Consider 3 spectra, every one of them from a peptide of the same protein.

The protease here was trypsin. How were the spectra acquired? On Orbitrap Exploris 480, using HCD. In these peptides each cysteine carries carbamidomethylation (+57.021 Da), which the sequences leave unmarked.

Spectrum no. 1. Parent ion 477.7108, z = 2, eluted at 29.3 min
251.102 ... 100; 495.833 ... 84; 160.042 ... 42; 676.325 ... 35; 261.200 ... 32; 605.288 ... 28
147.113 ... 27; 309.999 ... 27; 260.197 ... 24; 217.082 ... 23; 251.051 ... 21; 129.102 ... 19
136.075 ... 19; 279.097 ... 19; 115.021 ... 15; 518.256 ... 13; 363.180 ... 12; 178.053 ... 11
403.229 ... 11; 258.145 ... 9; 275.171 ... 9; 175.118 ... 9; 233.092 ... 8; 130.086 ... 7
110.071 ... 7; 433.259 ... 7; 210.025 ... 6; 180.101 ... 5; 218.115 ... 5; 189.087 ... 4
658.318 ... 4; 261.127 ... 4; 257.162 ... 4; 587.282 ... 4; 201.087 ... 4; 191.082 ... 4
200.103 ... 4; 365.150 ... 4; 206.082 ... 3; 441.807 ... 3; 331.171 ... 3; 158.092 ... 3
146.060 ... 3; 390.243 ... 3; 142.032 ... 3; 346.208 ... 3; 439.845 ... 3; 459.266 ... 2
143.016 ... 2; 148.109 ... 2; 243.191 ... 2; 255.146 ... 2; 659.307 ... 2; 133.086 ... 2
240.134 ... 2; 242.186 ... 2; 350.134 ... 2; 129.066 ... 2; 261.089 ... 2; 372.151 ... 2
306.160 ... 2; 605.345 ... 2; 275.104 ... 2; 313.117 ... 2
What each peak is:
147.113  y1
275.171  y2
346.208  y3
403.229  y4
518.256  y5
605.288  y6
676.325  y7
279.097  b2
350.134  b3
129.102  y1-H2O
130.086  y1-NH3
257.162  y2-H2O
258.145  y2-NH3
587.282  y6-H2O
658.318  y7-H2O
261.089  b2-H2O
251.102  a2
129.066  internal GA
200.103  internal AQ
372.151  internal DGAQ
136.075  immonium Y
Best hit: DYASDGAQK
Chance of being right: 99%

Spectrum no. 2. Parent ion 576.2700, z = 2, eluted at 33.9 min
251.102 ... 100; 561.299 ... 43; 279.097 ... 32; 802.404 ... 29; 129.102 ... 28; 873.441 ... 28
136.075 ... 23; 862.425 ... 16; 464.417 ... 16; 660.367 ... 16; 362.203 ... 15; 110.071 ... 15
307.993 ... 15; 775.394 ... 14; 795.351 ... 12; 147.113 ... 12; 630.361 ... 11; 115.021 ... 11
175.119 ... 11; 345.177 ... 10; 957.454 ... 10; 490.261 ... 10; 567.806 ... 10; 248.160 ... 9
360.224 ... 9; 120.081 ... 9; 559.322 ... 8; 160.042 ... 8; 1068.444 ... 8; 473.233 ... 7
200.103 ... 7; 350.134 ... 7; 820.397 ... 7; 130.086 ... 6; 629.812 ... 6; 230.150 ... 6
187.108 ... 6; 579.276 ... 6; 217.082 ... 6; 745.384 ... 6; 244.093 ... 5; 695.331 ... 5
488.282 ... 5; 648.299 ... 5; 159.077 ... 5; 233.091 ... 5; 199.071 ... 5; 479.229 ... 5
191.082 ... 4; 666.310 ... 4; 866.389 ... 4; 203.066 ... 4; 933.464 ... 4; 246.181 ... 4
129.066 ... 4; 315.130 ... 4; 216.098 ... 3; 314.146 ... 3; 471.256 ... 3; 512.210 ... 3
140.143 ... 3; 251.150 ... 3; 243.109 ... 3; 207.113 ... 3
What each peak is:
147.113  y1
246.181  y2
360.224  y3
488.282  y4
559.322  y5
630.361  y6
745.384  y7
802.404  y8
873.441  y9
279.097  b2
350.134  b3
129.102  y1-H2O
130.086  y1-NH3
471.256  y4-NH3
251.102  a2
129.066  internal AG
200.103  internal AQ
243.109  internal QN
244.093  internal AGD
314.146  internal AQN
315.130  internal AGDA
136.075  immonium Y
Best hit: DYAGDAAQNVK
Chance of being right: 99%
Probable co-eluting peptide: TKDYASEASDVAQNTK (3+), giving b2 230.150, y2 248.160, b3 345.177, y3 362.203, y4 490.261, y5 561.299, b5 579.276, y6 660.367, b6 666.310, y7 775.394, b7 795.351, y8 862.425, b8 866.389, y9 933.464, b10 1068.444

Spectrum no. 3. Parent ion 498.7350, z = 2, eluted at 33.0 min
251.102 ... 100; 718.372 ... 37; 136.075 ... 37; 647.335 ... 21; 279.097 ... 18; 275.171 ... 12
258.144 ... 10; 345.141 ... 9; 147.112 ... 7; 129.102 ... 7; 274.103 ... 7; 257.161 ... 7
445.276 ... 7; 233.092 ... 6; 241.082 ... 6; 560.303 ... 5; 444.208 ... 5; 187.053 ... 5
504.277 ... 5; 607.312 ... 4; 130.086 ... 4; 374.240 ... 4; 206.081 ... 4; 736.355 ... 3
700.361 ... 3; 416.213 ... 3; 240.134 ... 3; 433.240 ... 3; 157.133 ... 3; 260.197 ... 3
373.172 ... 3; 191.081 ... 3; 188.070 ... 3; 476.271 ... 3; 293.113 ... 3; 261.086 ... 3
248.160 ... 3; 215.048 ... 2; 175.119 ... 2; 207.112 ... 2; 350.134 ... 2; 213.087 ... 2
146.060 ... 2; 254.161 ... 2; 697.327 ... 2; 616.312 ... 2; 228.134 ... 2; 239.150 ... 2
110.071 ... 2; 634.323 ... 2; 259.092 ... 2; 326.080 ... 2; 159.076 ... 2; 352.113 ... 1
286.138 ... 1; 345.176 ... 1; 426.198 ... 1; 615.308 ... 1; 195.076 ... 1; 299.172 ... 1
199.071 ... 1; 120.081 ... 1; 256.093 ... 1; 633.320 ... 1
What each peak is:
147.112  y1
275.171  y2
374.240  y3
445.276  y4
560.303  y5
647.335  y6
718.372  y7
279.097  b2
350.134  b3
129.102  y1-H2O
130.086  y1-NH3
257.161  y2-H2O
258.144  y2-NH3
700.361  y7-H2O
261.086  b2-H2O
251.102  a2
159.076  internal AS
228.134  internal VQ
256.093  internal ASD-H2O
274.103  internal ASD
286.138  internal DAV
299.172  internal AVQ
345.141  internal ASDA
373.172  internal SDAV
136.075  immonium Y
Best hit: DYASDAVQK
Chance of being right: 99%

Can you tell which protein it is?
51 kDa seed maturation protein (PGMPM10, Q39801, Glycine max).

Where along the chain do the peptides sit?
DYASDGAQK (280-288), DYAGDAAQNVK (309-319), DYASDAVQK (320-328).

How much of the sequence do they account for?
Coverage 6% (29/473 residues).